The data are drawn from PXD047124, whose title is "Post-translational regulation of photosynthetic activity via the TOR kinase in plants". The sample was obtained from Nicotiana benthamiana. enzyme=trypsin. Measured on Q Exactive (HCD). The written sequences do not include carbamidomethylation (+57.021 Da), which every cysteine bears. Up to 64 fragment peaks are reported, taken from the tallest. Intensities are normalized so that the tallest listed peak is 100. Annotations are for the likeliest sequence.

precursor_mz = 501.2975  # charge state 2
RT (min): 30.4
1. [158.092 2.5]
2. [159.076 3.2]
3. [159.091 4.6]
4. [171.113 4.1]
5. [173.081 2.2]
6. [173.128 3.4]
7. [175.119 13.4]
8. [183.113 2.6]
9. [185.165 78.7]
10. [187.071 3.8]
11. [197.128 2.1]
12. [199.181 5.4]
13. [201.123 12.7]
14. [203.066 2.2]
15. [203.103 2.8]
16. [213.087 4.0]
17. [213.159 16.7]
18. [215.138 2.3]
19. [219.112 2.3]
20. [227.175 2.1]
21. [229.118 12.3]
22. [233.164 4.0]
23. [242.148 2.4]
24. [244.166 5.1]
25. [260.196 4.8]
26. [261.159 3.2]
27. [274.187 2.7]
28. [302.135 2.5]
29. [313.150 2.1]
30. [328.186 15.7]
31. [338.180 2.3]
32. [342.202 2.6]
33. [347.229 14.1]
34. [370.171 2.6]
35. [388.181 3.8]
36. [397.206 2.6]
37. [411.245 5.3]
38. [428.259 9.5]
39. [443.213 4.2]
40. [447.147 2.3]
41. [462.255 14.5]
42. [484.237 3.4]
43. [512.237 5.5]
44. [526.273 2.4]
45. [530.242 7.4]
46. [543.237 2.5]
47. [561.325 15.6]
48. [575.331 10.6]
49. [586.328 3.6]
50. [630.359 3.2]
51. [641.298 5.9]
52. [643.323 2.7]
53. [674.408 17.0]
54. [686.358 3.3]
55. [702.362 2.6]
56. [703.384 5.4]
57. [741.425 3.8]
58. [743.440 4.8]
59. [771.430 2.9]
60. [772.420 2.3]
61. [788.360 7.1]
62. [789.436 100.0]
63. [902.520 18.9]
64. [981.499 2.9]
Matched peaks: 173.128 = int SL-CO; 183.113 = int SL-H2O; 185.165 = a2; 201.123 = int SL; 203.066 = int DS; 213.159 = b2; 229.118 = int ID; 260.196 = y2; 302.135 = int VDS; 328.186 = b3; 342.202 = int IDI; 347.229 = y3; 443.213 = int DIVD; 462.255 = y4; 561.325 = y5; 674.408 = y6; 771.430 = y7-H2O; 789.436 = y7; 902.520 = y8
Suggested sequence: VIDIVDSLK
Estimated probability: 0.99
Elemental formula: C45H80N10O15 | Error: -0.0 ppm | Explained intensity: 65% | Bond coverage: 7 of 8 | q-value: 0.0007 | Precursor neutral mass: 1000.580 Da